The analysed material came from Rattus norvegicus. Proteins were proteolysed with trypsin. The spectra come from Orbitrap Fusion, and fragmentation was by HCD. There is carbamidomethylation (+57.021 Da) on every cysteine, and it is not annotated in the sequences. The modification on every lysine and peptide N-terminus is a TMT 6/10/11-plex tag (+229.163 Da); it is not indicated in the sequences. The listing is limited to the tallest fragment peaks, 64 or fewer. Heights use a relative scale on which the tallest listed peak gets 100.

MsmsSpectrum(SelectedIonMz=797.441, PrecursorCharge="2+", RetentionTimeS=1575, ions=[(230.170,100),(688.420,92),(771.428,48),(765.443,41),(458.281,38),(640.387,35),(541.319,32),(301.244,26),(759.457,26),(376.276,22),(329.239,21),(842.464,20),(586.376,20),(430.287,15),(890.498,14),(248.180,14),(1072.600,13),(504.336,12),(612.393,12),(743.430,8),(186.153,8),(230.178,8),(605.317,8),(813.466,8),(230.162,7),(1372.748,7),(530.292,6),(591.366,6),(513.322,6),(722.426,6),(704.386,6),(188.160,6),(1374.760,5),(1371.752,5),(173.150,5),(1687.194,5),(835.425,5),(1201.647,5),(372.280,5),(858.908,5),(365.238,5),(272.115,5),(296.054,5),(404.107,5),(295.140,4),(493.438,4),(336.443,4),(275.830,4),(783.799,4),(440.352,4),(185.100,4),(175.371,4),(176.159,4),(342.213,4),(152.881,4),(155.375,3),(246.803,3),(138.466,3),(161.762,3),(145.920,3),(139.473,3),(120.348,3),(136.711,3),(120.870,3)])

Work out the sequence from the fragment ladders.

The neutral mass is 1592.867 Da for the 2+ precursor at m/z 797.441.

The y-ion series, read from the C-terminus, with a start of 19.018 (water plus a proton):
y1 376.276: +357.258 = K(+229.16)
y2 504.336: +128.060 = Q
y3 591.366: +87.030 = S
y4 688.420: +97.054 = P
y5 759.457: +71.037 = A
y6 890.498: +131.041 = M
Remainder from the last y ion to MH+: 703.38 = a gap (residues unknown)

Take a proton (1.007) as the start and read the b series from the N-terminus:
b1 329.239: +328.232 = V with the terminal +229.16
b2 458.281: +129.042 = E
b3 605.317: +147.036 = M(+15.99)
b4 704.386: +99.069 = V
b5 835.425: +131.039 = M

The sequence assigned to this spectrum is VEM[Oxidation]VMAPSQK, and its computed mass is 1592.867 Da.

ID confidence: 0.99
Annotation:
- 230.170: intact tag
- 301.244: a1
- 329.239: b1
- 376.276: y1
- 430.287: a2
- 458.281: b2
- 504.336: y2
- 541.319: b3-CH4SO
- 591.366: y3
- 605.317: b3
- 640.387: b4-CH4SO
- 688.420: y4
- 704.386: b4
- 759.457: y5
- 765.443: prec-CH4SO 2+
- 771.428: b5-CH4SO
- 835.425: b5
- 842.464: b6-CH4SO
- 890.498: y6
- 1072.600: y8-CH4SO
- 1201.647: y9-CH4SO